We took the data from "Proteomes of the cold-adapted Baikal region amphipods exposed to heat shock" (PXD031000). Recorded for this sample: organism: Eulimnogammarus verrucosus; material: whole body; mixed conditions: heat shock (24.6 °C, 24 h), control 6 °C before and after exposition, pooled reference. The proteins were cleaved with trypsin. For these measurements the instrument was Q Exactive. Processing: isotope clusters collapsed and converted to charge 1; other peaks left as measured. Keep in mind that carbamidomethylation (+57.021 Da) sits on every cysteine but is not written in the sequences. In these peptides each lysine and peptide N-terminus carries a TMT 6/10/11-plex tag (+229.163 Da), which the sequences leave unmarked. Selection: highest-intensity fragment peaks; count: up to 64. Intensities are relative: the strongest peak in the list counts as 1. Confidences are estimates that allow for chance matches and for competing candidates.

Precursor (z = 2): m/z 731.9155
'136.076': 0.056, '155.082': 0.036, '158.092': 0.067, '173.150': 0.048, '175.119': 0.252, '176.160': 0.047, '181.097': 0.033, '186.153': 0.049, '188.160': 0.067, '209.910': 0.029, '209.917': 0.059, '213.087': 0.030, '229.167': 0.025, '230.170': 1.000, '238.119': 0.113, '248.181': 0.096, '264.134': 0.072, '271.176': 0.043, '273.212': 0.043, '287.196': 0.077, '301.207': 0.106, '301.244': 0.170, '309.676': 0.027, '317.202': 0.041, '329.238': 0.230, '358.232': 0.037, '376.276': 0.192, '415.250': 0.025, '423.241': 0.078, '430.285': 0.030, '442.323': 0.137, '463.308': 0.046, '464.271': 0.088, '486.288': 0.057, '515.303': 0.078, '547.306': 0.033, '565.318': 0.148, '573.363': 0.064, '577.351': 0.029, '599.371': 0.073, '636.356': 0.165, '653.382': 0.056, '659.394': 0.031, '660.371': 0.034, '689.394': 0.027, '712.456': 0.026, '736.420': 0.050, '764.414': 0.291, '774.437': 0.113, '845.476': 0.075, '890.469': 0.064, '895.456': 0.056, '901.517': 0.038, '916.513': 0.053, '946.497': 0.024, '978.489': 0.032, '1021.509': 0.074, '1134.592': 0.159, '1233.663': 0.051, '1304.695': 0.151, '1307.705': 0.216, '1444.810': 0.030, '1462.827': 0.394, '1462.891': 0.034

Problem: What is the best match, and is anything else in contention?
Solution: VLMSNAATSALR (prob. 0.99)

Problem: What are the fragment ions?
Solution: y1 = 175.119, y7 = 689.394, y9 = 890.469, y10 = 1021.509, y11 = 1134.592, b1 = 329.238, b2 = 442.323, b3 = 573.363, b5 = 774.437, b6 = 845.476, b7 = 916.513, y1-NH3 = 158.092, y2-NH3 = 271.176, a1 = 301.244, parent = 1462.827, whole tag = 230.170

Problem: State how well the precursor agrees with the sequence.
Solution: The theoretical m/z is 731.9161, which gives an error of -0.8 ppm.

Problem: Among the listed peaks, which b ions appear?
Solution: b1, b2, b3, b5, b6 and b7.

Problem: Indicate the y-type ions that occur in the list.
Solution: y1, y7, y9, y10 and y11.